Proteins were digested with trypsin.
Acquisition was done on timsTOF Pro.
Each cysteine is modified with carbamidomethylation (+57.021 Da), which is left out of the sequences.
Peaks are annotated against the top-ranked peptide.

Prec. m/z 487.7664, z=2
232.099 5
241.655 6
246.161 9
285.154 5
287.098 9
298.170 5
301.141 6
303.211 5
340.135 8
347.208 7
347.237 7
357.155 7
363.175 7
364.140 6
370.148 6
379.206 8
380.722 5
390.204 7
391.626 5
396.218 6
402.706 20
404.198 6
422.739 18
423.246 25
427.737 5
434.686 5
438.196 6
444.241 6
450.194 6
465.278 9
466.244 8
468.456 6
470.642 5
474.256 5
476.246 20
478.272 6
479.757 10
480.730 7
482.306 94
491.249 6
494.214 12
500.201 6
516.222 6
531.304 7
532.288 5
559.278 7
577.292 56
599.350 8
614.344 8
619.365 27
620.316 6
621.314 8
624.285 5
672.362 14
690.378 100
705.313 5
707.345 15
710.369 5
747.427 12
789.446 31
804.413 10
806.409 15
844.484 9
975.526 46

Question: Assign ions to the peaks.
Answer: 347.21 [y3 +TAR] | 476.25 [y4 +E] | 577.29 [y5 +T] | 690.38 [y6 +L] | 789.45 [y7 +V] | 285.15 [b3 +GQV] | 559.28 [y5-18] | 672.36 [y6-18]

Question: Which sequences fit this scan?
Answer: GQVLTETAR (prob. 0.99)

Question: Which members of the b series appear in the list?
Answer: b3.

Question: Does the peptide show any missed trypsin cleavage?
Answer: No, none.

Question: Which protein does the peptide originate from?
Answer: Putative phosphoribosylaminoimidazole-succinocarboxamide synthase 2 (purC2, Q9A3G2), residues 58 to 66.